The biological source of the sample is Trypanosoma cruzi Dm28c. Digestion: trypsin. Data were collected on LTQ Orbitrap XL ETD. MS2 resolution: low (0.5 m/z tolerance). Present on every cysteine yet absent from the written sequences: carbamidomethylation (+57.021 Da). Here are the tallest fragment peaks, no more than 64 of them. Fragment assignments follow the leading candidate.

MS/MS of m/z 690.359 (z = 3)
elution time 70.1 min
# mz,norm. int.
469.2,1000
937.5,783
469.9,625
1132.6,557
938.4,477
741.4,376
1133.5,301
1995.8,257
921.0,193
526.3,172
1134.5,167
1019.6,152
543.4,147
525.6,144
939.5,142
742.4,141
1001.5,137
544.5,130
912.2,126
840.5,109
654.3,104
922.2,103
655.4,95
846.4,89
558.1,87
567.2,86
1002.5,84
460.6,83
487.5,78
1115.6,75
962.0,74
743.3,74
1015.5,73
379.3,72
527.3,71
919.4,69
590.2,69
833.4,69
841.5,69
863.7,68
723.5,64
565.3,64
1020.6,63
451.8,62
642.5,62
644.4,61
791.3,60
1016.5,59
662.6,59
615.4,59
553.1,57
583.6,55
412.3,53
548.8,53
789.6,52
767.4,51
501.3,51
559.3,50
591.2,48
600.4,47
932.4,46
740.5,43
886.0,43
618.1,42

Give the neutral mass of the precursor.
By the relation M = (m/z − 1.00728) × 3, M is 2068.055 Da.

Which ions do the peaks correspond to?
  379.3 y3
  526.3 y4
  654.3 y5
  741.4 y6
  840.5 y7
  937.5 y8
  469.2 y8 2+
  525.6 y9 2+
  740.5 y13 2+
  863.7 y15 2+
  921.0 y16 2+
  590.2 b5
  833.4 b7
  932.4 b8
  1019.6 b9
  1132.6 b10
  567.2 b10 2+
  615.4 b11 2+
  846.4 b15 2+
  962.0 b17 2+
  723.5 y6-H2O
  919.4 y8-H2O
  1001.5 b9-H2O
  501.3 b9-H2O 2+
  1115.6 b10-NH3
  558.1 b10-H2O 2+ or b10-NH3 2+
  527.3 y4 iso1
  742.4 y6 iso1
  841.5 y7 iso1
  938.4 y8 iso1
  1002.5 b9-H2O iso1
  1020.6 b9 iso1
  1133.5 b10 iso1

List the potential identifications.
1. DIDFVKDVSLPVSQFMTK, probability 99%

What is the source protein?
Inosine-5'-monophosphate dehydrogenase (TCDM_09871, V5BDG8), residues 158 to 175.

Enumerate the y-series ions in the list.
y3, y4, y5, y6, y7, y8, y9, y13, y15 and y16.

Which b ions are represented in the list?
b5, b7, b8, b9, b10, b11, b15 and b17.